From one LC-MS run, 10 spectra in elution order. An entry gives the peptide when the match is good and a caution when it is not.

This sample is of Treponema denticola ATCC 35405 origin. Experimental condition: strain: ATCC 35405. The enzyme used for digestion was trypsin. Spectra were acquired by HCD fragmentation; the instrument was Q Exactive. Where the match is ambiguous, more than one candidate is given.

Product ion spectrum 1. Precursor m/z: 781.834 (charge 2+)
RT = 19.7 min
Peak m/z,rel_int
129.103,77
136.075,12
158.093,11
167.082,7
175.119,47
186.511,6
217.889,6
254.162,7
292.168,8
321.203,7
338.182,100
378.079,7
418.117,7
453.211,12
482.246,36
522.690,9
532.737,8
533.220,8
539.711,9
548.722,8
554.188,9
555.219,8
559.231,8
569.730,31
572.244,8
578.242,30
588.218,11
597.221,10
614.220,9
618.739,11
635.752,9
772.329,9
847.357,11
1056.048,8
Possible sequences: no reliable match

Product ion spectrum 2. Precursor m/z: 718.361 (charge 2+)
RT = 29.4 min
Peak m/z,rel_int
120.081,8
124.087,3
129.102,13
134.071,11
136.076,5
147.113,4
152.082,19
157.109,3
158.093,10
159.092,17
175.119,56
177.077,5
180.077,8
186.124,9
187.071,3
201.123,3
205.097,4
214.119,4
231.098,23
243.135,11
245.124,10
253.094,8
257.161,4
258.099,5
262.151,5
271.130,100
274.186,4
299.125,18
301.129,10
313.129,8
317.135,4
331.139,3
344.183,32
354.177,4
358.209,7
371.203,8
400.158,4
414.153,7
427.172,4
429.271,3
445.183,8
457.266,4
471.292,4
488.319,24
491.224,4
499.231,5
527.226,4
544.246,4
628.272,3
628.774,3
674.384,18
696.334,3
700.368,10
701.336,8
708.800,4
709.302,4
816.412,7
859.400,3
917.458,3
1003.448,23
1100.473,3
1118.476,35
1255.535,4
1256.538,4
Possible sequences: {"FGEGKTPESENIK": "40%", "something else": "60%"}
Peak labels:
147.113	y1
816.412	y7
917.458	y8
205.097	b2
129.102	y1-H2O
701.336	y6-H2O
120.081	imm F

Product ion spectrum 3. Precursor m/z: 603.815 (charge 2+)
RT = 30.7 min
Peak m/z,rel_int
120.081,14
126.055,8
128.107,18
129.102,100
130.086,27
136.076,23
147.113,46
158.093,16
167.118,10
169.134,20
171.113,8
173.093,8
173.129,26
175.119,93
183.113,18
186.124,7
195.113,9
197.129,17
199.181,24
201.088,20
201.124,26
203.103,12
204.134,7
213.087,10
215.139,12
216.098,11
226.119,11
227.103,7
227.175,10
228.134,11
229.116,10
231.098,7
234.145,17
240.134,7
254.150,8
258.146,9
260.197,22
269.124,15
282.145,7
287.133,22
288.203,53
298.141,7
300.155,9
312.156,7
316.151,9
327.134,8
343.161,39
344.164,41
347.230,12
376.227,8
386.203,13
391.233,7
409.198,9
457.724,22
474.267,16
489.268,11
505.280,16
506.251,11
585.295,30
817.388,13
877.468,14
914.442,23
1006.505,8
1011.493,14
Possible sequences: {"VTESQDTVLSK": "90%"}
Explained intensity: 26%; From protein: Permease domain protein (TDE_1515, Q73MJ3); Position in protein: 235-245
Peak labels:
147.113	y1
234.145	y2
347.230	y3
877.468	y8
1006.505	y9
201.124	b2
129.102	y1-H2O
130.086	y1-NH3
183.113	b2-H2O
312.156	b3-H2O
173.129	a2
Probable second peptide in the scan: VPPPPC[Carbamidomethyl]APSTGK/2 at m/z 604.31, with b2 197.129, y2 204.134, b4 391.233, y5 489.268, y8 817.388, y9 914.442, y10 1011.493

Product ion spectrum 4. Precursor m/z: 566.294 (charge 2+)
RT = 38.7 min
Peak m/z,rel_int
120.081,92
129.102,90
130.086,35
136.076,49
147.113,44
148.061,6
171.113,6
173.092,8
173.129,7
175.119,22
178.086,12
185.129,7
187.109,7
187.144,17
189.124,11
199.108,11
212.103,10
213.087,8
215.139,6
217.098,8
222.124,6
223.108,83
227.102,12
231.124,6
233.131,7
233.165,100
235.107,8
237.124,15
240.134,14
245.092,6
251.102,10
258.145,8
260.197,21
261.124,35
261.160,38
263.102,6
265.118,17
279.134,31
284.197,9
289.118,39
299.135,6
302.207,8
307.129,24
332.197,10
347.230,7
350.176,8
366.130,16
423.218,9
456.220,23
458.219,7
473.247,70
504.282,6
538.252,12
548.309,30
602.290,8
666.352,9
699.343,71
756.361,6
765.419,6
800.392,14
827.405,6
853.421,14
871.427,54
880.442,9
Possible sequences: {"FIATPEPNSR": "95%"}
Explained intensity: 38%; From protein: Conserved domain protein (TDE_2566, Q73JZ9); Position in protein: 671-680
Peak labels:
175.119	y1
473.247	y4
602.290	y5
699.343	y6
350.176	y6^2+
800.392	y7
871.427	y8
261.160	b2
332.197	b3
456.220	y4-NH3
233.165	a2
299.135	int(PNS)
120.081	imm F

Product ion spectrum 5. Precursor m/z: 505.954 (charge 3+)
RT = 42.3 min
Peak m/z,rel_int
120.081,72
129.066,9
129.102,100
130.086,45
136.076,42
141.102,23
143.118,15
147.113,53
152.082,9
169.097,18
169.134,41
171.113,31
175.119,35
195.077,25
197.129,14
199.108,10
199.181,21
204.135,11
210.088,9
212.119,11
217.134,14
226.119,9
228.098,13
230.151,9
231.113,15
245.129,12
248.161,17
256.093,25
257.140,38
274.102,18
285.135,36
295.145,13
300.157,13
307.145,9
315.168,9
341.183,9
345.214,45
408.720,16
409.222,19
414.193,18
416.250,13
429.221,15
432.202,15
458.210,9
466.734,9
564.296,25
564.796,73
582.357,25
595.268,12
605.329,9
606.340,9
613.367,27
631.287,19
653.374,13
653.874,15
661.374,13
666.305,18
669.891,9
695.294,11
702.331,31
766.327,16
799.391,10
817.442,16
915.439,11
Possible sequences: no peptide assigned

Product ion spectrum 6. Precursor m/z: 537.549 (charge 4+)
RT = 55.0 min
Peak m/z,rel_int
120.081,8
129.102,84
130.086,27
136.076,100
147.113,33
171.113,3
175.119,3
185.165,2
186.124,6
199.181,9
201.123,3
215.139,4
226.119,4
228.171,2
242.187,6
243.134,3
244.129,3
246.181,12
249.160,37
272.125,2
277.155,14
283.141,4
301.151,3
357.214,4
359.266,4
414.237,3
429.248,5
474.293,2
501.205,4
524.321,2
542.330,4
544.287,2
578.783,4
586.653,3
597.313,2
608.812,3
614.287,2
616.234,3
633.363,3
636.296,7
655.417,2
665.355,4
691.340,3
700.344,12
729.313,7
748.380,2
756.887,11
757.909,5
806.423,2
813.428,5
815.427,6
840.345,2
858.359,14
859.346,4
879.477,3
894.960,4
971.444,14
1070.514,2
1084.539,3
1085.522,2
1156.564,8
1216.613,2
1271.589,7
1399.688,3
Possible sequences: unassigned

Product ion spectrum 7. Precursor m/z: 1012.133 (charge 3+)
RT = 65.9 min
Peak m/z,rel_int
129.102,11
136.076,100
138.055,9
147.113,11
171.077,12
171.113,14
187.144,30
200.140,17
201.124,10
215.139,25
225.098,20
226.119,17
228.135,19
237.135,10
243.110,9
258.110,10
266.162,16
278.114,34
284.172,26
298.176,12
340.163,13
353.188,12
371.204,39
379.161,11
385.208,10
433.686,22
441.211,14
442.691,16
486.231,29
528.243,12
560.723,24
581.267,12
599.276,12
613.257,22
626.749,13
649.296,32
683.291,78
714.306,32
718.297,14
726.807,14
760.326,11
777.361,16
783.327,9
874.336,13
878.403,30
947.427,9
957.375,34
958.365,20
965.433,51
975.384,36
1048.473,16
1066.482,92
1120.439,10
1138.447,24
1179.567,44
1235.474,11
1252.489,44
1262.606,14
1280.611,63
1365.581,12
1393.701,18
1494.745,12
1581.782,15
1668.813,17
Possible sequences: unassigned

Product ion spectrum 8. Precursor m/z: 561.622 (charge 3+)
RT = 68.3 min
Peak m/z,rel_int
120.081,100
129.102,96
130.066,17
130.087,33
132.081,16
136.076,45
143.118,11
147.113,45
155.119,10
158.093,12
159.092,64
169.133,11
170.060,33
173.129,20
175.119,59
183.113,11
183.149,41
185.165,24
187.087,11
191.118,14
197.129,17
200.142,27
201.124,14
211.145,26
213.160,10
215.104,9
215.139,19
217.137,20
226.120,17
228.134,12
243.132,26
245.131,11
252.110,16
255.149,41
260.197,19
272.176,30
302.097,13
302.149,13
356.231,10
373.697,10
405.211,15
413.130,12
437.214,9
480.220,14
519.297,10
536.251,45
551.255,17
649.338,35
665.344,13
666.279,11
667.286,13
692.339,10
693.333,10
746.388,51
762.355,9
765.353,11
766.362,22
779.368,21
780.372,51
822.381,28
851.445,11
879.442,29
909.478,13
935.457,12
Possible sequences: unidentified

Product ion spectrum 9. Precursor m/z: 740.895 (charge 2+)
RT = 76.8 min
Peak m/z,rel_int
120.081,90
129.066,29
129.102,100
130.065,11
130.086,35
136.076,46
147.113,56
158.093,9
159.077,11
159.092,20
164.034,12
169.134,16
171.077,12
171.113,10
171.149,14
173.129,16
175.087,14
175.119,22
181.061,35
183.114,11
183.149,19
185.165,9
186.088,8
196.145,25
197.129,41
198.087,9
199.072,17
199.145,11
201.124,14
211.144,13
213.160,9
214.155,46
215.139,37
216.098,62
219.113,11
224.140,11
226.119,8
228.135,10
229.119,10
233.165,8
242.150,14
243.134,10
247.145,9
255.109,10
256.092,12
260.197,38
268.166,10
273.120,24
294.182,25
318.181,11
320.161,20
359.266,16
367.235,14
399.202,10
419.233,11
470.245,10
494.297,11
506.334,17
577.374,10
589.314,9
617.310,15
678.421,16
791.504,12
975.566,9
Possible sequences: not identified

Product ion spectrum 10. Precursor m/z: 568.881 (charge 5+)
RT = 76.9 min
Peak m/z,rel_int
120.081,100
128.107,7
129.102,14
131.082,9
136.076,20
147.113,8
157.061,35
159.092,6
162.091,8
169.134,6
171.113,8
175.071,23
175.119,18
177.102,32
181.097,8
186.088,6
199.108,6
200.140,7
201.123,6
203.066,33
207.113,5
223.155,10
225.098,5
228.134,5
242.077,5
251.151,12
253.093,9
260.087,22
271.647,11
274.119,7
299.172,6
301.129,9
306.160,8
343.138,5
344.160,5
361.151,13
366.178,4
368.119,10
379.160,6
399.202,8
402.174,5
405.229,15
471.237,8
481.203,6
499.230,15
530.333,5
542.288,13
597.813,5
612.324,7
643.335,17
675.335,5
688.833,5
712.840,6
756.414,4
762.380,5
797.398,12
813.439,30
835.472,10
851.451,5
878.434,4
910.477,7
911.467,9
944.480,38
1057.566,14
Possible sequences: unassigned